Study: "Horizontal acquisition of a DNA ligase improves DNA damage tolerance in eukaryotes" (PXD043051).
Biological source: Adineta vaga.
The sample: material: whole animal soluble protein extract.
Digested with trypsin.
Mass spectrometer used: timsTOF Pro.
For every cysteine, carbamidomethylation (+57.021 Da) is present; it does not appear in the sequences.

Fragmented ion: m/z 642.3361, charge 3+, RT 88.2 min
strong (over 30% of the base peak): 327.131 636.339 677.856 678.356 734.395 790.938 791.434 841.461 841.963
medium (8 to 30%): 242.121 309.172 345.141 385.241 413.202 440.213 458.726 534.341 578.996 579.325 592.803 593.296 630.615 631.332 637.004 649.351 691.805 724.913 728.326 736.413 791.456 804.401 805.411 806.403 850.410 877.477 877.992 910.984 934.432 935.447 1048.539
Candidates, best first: {"DGATILGIHIEGPFIDEK": "probable"}
Modified residues: none
Molecular formula: C87H137N21O28
Theoretical neutral mass: 1923.9942 Da
Precursor error: -4.0 ppm
Intensity explained: 68%
Bond coverage: 7 of 17
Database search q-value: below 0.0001
From protein: N-acetylglucosamine-6-phosphate deacetylase (EDS130_LOCUS27070, A0A815B9E8)
Position in protein: 125-142
Measured neutral mass: 1923.986 Da
Residues whose order the peaks leave open: D1-A3, H9-E11, G12-K18
Explained peaks:
b(4)-H2O 327.13
b(4) 345.14
b(5)-H2O 440.21
y(8)-H2O²⁺ 458.73
y(10)²⁺ 592.80
precursor-H2O³⁺ 636.34
y(11)²⁺ 649.35
y(12)²⁺ 677.86
y(12)²⁺ isotope 678.36
y(13)²⁺ 734.40
y(14)²⁺ 790.94
y(14)²⁺ isotope 791.43
y(7) 805.41
y(15)²⁺ 841.46
y(15)²⁺ isotope 841.96